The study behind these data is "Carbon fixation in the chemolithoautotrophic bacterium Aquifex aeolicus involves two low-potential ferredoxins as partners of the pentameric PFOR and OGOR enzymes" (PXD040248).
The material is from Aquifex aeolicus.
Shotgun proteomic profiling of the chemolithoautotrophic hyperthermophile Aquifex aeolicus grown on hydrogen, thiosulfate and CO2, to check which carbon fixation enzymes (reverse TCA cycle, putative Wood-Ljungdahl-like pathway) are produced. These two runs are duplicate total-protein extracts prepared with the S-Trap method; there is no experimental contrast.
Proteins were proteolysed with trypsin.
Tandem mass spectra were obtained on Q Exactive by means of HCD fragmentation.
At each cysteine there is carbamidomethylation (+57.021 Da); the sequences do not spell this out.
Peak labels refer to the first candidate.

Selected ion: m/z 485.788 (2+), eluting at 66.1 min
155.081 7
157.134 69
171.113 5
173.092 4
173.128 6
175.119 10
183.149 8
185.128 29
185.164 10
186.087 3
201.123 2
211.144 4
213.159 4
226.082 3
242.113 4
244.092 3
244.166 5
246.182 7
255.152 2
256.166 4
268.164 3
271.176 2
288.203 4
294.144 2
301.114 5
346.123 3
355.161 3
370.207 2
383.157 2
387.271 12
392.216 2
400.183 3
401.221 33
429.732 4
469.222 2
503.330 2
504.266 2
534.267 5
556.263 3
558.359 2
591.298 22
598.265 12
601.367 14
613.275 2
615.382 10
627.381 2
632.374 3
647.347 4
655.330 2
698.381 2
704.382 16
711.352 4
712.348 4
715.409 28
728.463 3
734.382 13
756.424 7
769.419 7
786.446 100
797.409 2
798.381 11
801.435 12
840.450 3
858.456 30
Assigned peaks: y_1+ +R (175.119) | y_2+ +I (288.203) | y_3+ +V (387.271) | y_5+ +DV (601.367) | y_6+ +N (715.409) | y_7+ +A (786.446) | b_2+ +AI (185.128) | b_3+ +A (256.166) | b_4+ +N (370.207) | y_2-NH3+ (271.176) | y_6-NH3+ (698.381) | y_7-NH3+ (769.419) | a_2+ (157.134) | int(VI-CO) (185.164) | int(AN) (186.087) | int(VI) (213.159) | int(AND) (301.114) | int(ANDV) (400.183)
Candidate: AIANDVVIR
ID confidence: secure
Calculated mass: 969.5607 Da; Explained intensity: 51%; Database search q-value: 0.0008; Protein: Outer membrane protein c (oprC, O66812); Precursor neutral mass: 969.561 Da; Order not shown by the fragments: A1-I2, D5-V6